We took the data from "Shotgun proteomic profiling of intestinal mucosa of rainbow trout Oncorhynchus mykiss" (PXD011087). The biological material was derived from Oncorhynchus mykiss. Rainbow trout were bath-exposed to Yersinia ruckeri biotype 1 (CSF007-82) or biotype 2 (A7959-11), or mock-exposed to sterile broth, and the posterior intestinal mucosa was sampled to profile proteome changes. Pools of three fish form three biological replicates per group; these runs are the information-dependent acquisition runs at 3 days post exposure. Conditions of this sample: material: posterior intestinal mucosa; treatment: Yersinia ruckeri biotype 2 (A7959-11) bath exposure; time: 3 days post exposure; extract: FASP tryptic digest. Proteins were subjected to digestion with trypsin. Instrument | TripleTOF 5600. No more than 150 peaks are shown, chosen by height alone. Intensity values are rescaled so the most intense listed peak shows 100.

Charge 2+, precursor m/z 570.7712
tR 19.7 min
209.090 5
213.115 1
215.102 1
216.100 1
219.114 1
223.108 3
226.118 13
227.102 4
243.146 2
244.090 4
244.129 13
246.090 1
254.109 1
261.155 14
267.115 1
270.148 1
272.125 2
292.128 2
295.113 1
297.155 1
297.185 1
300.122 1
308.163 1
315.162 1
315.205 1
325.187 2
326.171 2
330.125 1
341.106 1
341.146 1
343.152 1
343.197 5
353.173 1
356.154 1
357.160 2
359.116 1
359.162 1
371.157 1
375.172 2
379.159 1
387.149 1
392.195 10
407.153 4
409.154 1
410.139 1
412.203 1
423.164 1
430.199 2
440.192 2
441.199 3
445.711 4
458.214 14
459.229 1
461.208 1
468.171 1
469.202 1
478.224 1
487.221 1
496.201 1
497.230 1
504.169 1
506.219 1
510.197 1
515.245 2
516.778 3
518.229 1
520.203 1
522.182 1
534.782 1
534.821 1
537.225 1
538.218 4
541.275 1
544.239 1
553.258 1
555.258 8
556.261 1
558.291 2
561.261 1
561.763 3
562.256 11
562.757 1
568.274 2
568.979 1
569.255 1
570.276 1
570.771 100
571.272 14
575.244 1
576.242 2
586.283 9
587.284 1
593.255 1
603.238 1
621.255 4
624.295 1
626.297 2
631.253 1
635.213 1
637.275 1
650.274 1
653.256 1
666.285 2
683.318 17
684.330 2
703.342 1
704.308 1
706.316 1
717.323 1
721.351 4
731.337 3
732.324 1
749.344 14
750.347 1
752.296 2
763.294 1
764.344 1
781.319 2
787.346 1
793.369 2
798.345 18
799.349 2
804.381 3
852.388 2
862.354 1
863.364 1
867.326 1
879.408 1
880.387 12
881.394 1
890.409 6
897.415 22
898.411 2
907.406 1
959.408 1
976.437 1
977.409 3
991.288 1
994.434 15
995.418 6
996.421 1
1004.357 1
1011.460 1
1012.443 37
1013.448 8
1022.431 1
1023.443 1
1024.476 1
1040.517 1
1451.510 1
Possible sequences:
1. KDVDGAYMNK | 99%
PTMs: none | Formula: C48H77N13O17S | Theoretical neutral mass: 1139.5281 Da | Mass error: -0.2 ppm | Backbone bonds with an ion: 9 of 9 | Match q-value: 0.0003 | Order taken from the database: none
Assignments: DV internal = 215.102, b2-H2O+ = 226.118, b2-NH3+ = 227.102, y2-H2O+ = 243.146, b2+ = 244.129, MN internal = 246.090, y2+ = 261.155, YM-CO internal = 267.115, VDG internal = 272.125, GAY internal = 292.128, YM internal = 295.113, a3+ = 315.205, b3-H2O+ = 325.187, b3-NH3+ = 326.171, b3+ = 343.197, b7++ = 375.172, DVDG internal = 387.149, y3+ = 392.195, DGAY internal = 407.153, YMN internal = 409.154, b4-NH3+ = 441.199, b5-H2O+ = 497.230, b5+ = 515.245, y4+ = 555.258, y4+ isotope = 556.261, a6+ = 558.291, p-H2O++ = 561.763, p-NH3++ = 562.256, p-NH3++ isotope = 562.757, b6-H2O+ = 568.274, p++ = 570.771, p++ isotope = 571.272, b6+ = 586.283, b6+ isotope = 587.284, y5+ = 626.297, y6-NH3+ = 666.285, y6+ = 683.318, a7+ = 721.351, b7-H2O+ = 731.337, b7-NH3+ = 732.324, b7+ = 749.344, b7+ isotope = 750.347, y7-NH3+ = 781.319, y7+ = 798.345, y7+ isotope = 799.349, a8+ = 852.388, b8-NH3+ = 863.364, y8-H2O+ = 879.408, b8+ = 880.387, b8+ isotope = 881.394, y8+ = 897.415, y8+ isotope = 898.411, b9-NH3+ = 977.409, b9+ = 994.434, y9-NH3+ = 995.418, y9-NH3+ isotope = 996.421, y9+ = 1012.443, y9+ isotope = 1013.448